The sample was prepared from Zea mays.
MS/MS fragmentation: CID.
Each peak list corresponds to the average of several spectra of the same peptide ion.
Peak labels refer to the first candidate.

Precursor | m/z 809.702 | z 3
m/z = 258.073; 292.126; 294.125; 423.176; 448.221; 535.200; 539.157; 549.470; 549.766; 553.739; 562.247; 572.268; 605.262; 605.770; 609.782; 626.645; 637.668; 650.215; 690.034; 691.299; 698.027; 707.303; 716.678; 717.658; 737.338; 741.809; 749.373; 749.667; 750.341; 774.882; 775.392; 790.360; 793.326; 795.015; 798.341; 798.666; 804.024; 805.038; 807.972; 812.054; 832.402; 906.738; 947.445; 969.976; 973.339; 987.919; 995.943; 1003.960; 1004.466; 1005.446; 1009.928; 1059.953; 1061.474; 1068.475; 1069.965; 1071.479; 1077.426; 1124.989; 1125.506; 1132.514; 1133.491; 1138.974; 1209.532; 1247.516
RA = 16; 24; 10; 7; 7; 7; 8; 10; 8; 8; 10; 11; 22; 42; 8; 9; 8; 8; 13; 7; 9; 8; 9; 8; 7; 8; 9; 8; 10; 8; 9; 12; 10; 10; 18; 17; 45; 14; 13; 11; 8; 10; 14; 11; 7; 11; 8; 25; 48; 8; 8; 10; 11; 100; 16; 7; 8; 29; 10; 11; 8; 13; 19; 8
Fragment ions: 562.247 [y5]; 691.299 [y6 +E]; 1209.532 [y11]; 605.262 [y11(2+)]; 774.882 [y14(2+) +LLL]; 832.402 [y15(2+) +D]; 1003.960 [y18(2+) +NDN]; 1068.475 [y19(2+) +E]; 1132.514 [y20(2+) +Q]; 292.126 [b2 +YQ]; 535.200 [b4 +EN]; 650.215 [b5 +D]; 1059.953 [y19-NH3(2+)]; 804.024 [prec-NH3(3+)]; 775.392 [y14(2+)+i]; 1004.466 [y18(2+)+i]
Putative peptide: YQENDNDLLLSTSDKEDNGTR
Assignment confidence: probable, 90%
Alternative assignments: nothing close
Chemical formula: C98H155N29O43 | Monoisotopic mass: 2426.0834 Da | Explained intensity: 40% | Bonds covered: 10 of 20